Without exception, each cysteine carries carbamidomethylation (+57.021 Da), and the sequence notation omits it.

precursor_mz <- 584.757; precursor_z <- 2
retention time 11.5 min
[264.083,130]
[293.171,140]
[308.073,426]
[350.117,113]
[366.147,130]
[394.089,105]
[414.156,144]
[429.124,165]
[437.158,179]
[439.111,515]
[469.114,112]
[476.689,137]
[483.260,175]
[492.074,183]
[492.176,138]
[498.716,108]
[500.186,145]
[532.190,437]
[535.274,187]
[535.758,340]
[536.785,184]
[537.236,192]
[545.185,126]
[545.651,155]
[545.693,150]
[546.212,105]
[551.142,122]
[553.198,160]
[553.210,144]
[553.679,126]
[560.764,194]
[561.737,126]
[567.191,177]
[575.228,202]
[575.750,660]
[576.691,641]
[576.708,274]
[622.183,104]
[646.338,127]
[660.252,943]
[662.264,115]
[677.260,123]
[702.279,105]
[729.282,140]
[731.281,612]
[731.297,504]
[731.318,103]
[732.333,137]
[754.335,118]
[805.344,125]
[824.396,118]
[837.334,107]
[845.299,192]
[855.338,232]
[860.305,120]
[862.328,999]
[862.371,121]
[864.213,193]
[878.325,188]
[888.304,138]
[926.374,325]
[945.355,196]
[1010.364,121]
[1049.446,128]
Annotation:
m/z 483.260: y4+
m/z 535.758: parent-H3PO4++
m/z 575.750: parent-H2O++
m/z 837.334: y6-H2O+
m/z 855.338: y6+
m/z 926.374: y7+
Best match: ELAEY[Phospho]HQAK
Certainty: 0.90
Mods: phosphorylation on Y5
Formula: C48H74N13O19P
Theoretical neutral mass: 1167.4962 Da
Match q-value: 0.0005
Source protein: Centriole and centriolar satellite protein OFD1 (OFD1, O75665)
Organism: Homo sapiens

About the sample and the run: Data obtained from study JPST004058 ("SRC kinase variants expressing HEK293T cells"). Biological source: Homo sapiens. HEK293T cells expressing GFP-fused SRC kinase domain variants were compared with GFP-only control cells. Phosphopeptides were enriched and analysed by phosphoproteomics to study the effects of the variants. Conditions of this sample: strain: HEK293T; material: cell lysate; extract: TiO2 phosphopeptide enrichment. Peptides were produced with trypsin as the protease.